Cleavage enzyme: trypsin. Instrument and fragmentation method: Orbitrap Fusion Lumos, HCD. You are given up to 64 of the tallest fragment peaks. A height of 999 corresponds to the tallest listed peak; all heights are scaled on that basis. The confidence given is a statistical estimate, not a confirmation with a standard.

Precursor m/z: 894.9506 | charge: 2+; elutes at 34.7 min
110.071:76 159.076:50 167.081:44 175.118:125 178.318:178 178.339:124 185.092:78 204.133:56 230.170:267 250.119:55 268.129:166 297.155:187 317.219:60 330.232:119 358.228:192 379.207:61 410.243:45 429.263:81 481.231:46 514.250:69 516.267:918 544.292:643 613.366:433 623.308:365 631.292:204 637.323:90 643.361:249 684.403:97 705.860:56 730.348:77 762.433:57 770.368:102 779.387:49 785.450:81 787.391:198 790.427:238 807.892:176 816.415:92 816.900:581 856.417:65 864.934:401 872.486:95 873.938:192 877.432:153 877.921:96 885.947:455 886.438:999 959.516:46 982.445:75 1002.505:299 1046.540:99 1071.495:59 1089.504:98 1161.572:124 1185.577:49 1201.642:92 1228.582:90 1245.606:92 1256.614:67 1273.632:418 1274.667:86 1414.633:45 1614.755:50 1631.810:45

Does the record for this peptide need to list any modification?
Yes, a TMT 6/10/11-plex tag on the N-terminus.

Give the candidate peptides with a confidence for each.
(tmt)-QADVFPDRDHFGR [99%]

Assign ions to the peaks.
* 110.071 = imm. H
* 175.118 = y1
* 230.170 = intact tag
* 330.232 = a1
* 358.228 = b1
* 379.207 = y3
* 429.263 = b2
* 516.267 = y4
* 544.292 = b3
* 623.308 = y10^2+
* 631.292 = y5
* 637.323 = b9^2+
* 643.361 = b4
* 762.433 = a5
* 770.368 = y6-NH3
* 779.387 = b11^2+
* 787.391 = y6
* 790.427 = b5
* 807.892 = b12^2+
* 885.947 = precursor-H2O^2+
* 886.438 = precursor-NH3^2+
* 982.445 = y8-NH3
* 1002.505 = b7
* 1228.582 = y10-NH3
* 1245.606 = y10
* 1256.614 = b9-NH3
* 1273.632 = b9
* 1414.633 = y12-NH3

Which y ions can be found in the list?
y1, y3, y4, y5, y6 and y10.

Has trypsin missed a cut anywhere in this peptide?
Cleavage was missed after R8, for a total of 1.